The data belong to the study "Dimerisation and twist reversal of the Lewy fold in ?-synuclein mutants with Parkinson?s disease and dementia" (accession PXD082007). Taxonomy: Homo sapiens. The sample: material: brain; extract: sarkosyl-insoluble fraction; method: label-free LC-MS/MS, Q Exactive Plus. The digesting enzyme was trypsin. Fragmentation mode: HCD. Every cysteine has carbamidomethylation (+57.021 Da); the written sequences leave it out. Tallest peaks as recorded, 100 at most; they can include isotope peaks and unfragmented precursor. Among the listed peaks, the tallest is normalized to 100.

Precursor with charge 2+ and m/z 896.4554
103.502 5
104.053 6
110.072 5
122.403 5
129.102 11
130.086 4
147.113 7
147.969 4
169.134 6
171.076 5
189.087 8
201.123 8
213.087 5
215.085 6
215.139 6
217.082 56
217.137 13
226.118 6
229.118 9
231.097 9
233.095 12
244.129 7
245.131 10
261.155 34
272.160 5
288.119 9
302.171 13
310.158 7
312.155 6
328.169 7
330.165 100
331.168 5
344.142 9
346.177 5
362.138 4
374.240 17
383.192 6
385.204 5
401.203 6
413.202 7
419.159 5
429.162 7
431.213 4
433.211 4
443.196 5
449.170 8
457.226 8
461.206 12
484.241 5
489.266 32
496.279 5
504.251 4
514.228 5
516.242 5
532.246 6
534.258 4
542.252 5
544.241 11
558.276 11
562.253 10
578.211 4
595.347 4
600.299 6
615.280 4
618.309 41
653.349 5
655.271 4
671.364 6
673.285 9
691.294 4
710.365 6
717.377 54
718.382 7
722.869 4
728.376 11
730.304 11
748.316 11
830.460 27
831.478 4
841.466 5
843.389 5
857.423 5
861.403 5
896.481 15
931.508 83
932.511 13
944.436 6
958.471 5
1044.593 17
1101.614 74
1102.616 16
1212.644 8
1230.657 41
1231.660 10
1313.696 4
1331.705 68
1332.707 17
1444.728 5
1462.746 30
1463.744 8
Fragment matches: 147.11 is y1+ +K | 261.16 is y2+ +N | 374.24 is y3+ +I | 489.27 is y4+ +D | 618.31 is y5+ +E | 717.38 is y6+ +V | 830.46 is y7+ +I | 931.51 is y8+ +T | 1044.59 is y9+ +I | 1101.61 is y10+ +G | 1230.66 is y11+ +E | 1331.71 is y12+ +T | 1462.75 is y13+ +M | 217.08 is b2+ +TD | 330.17 is b3+ +I | 461.21 is b4+ +M | 562.25 is b5+ +T | 691.29 is b6+ +E | 748.32 is b7+ +G | 861.40 is b8+ +I | 129.10 is y1-H2O+ | 130.09 is y1-NH3+ | 244.13 is y2-NH3+ | 600.30 is y5-H2O+ | 1212.64 is y11-H2O+ | 1313.70 is y12-H2O+ | 1444.73 is y13-H2O+ | 722.87 is y13-H2O++ | 312.16 is b3-H2O+ | 443.20 is b4-H2O+ | 544.24 is b5-H2O+ | 673.29 is b6-H2O+ | 730.30 is b7-H2O+ | 843.39 is b8-H2O+ | 944.44 is b9-H2O+ | 189.09 is a2+ | 302.17 is a3+ | 433.21 is a4+ | 534.26 is a5+ | 201.12 is int DI-CO | 213.09 is int TE-H2O | 215.09 is int MT-H2O | 215.14 is int IT | 217.14 is int IM-CO | 229.12 is int DI | 231.10 is int TE | 233.10 is int MT | 245.13 is int IM | 272.16 is int GIT | 288.12 is int TEG | 328.17 is int IMT-H2O | 344.14 is int VED | 346.18 is int IMT | 362.14 is int MTE | 401.20 is int TEGI | 419.16 is int MTEG | 457.23 is int IVED | 104.05 is M immonium | 331.17 is b3+ isotope | 718.38 is y6+ isotope | 932.51 is y8+ isotope | 1102.62 is y10+ isotope | 1231.66 is y11+ isotope | 1332.71 is y12+ isotope | 1463.74 is y13+ isotope
Best match: TDIMTEGITIVEDINK
Estimated confidence: 99%
Mods: none
Molecular formula: C76H130N18O29S
Theoretical neutral mass: 1790.8972 Da
Mass error: -0.5 ppm
Intensity explained: 84%
From protein: Syntaxin-binding protein 1 (STXBP1, P61764)
Protein positions: 48-63
Protein's organism: Homo sapiens
Precursor neutral mass: 1790.896 Da
Stretches of unproven order: T1-D2